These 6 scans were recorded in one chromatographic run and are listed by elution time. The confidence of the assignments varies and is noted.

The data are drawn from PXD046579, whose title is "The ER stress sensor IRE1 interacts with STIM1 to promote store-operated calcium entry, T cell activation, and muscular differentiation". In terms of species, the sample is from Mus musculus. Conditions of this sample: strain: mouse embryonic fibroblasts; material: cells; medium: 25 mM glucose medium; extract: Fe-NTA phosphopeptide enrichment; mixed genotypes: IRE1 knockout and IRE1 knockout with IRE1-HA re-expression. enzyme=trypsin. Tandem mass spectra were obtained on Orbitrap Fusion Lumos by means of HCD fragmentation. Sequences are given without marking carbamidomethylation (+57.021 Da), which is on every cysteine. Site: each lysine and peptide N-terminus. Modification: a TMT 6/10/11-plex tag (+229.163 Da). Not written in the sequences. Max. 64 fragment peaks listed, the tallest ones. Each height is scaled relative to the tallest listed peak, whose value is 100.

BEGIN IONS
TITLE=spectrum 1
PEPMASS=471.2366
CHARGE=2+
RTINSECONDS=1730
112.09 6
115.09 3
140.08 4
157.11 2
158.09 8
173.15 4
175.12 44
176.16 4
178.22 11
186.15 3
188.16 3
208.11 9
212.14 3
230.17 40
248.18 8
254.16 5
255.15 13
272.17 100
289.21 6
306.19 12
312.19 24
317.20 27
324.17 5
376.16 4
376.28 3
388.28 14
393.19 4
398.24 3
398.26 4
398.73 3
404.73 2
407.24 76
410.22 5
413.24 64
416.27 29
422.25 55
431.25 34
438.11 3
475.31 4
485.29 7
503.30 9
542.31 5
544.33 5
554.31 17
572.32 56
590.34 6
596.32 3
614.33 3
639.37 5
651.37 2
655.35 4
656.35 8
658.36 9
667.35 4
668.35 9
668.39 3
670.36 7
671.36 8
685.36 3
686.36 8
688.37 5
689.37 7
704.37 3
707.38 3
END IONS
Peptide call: no reliable match

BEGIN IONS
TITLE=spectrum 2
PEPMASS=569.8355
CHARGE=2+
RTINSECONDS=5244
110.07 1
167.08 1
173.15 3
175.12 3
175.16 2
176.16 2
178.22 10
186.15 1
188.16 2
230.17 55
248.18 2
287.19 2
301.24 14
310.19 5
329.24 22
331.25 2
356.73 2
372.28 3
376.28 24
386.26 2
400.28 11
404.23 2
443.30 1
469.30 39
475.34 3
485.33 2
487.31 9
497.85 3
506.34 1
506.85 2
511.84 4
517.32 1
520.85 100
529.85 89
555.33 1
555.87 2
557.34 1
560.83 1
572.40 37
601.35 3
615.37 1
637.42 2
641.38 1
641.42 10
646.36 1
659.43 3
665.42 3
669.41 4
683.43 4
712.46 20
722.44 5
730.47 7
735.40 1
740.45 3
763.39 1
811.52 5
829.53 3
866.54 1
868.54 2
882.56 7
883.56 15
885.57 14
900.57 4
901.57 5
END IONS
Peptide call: VRTPGSHR
Est. probability: 35%
Interpreted peaks: [(110.07, "immonium H"), (175.12, "y1"), (230.17, "tag ion"), (301.24, "a1"), (329.24, "b1"), (560.83, "prec-H2O²⁺"), (665.42, "b4-H2O"), (683.43, "b4"), (722.44, "b5-H2O"), (740.45, "b5")]

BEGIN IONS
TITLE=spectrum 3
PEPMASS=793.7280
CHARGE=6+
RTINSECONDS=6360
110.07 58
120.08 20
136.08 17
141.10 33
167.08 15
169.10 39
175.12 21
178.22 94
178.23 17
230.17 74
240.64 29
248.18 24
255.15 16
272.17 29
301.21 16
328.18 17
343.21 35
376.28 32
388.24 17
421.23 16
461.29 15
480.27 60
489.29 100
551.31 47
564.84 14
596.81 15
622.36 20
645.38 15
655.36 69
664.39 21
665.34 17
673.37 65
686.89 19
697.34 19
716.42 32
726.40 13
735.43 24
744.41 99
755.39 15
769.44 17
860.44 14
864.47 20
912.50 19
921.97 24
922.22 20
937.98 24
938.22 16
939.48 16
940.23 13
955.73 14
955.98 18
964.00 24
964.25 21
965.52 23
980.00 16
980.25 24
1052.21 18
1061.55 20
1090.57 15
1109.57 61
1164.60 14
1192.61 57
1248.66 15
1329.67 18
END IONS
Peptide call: no reliable match

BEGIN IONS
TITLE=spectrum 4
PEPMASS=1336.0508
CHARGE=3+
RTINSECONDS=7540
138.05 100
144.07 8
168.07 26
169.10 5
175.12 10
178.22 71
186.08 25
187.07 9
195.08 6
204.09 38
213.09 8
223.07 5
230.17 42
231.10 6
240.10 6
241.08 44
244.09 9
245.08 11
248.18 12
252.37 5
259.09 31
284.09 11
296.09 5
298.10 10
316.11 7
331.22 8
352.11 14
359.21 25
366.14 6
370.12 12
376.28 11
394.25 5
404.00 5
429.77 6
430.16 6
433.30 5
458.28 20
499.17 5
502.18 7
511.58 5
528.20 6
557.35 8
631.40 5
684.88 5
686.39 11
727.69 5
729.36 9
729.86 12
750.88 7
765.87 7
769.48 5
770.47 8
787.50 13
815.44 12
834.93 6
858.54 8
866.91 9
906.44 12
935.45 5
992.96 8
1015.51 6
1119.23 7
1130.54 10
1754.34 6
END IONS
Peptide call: EVVEY[Phospho]MVQHFKPQIFGDRKPVYDGK
Est. probability: 65%
Runners-up: EVVEYMVQHFKPQIFGDRKPVY[Phospho]DGK (15%)
Interpreted peaks for the leading candidate: [(230.17, "tag ion"), (331.22, "a1"), (359.21, "b1"), (376.28, "y1"), (433.30, "y2"), (458.28, "b2"), (557.35, "b3"), (686.39, "b4")]

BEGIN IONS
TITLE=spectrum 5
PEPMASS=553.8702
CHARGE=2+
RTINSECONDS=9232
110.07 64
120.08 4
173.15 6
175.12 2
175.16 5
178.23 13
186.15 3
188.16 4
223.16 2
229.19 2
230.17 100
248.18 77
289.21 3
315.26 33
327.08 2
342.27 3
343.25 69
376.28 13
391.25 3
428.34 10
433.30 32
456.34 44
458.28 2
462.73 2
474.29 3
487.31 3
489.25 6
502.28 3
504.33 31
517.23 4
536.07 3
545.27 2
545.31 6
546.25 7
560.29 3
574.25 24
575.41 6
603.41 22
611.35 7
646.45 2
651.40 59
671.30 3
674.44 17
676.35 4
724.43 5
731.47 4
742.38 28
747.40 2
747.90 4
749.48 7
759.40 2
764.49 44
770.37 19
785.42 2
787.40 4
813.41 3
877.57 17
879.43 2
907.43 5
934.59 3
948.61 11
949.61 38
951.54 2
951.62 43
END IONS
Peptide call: unidentified

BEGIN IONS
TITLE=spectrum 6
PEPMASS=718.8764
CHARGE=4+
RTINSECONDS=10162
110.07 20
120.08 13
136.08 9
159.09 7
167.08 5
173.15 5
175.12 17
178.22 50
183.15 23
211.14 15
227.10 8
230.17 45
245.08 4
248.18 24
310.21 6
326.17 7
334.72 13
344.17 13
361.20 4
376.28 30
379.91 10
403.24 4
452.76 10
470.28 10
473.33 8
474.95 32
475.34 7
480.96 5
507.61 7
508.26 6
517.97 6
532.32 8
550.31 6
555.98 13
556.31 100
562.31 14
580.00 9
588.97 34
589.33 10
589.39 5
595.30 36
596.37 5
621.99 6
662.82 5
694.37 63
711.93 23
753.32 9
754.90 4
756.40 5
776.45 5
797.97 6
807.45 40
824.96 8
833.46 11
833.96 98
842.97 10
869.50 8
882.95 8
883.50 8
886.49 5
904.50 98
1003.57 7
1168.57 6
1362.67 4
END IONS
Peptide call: SDYLPVTHPQGSDFLPVLSRGSDR
Est. probability: 35%
Interpreted peaks: [(110.07, "immonium H"), (120.08, "immonium F"), (136.08, "immonium Y"), (175.12, "y1"), (230.17, "tag ion"), (550.31, "y10²⁺"), (595.30, "b3"), (756.40, "b12²⁺"), (886.49, "b6-H2O"), (904.50, "b6")]